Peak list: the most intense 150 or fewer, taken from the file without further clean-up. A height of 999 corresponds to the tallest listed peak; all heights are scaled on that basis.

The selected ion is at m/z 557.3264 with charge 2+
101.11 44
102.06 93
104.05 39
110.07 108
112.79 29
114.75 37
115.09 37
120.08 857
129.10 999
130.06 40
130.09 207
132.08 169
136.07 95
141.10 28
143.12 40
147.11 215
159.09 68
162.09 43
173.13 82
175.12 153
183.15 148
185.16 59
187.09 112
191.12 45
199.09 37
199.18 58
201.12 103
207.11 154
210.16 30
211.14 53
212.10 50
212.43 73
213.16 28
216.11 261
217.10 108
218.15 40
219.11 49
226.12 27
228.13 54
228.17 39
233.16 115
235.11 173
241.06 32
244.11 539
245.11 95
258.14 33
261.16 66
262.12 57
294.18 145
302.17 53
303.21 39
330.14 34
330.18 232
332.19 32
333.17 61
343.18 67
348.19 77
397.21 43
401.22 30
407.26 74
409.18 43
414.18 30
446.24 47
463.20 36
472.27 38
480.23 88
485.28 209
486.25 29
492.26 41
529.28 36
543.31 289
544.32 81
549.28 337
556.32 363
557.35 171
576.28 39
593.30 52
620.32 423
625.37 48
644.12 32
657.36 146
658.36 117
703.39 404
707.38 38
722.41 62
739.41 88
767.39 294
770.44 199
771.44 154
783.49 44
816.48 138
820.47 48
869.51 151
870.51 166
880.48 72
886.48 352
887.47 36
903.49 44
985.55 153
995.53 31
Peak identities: y1 at 147.11, y2 at 294.18, y3 at 407.26, y5 at 625.37, y6 at 739.41, y7 at 886.48, y8 at 985.55, b2 at 228.17, b6 at 707.38, b7 at 820.47, y1-H2O at 129.10, y1-NH3 at 130.09, b2-H2O at 210.16, b2-NH3 at 211.14, a1 at 101.11, internal-FAL at 332.19, internal-NFAL at 446.24, imm(F) at 120.08, y7 isotope at 887.47
First choice: KVFNFALFK
Est. probability: 0.99
Modifications: none
Theoretical neutral mass: 1112.6383 Da
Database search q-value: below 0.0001
From protein: Monocarboxylate transporter 10 (Slc16a10, Q3U9N9)
Position in protein: 278-286
Order taken from the database: F5-A6
Likely co-fragmented peptide: GWVINPLGEK [z=2] - b2 at 244.11, y3 at 333.17, b3 at 343.18, y5 at 543.31, y6 at 657.36, y7 at 770.44, y8 at 869.51

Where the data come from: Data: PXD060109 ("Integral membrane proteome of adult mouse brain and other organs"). This one is from Mus musculus. Sample details: genotype: wild type; material: lung; extract: integral membrane fraction (carbonate-extracted); time: adult. Digestion was done with trypsin.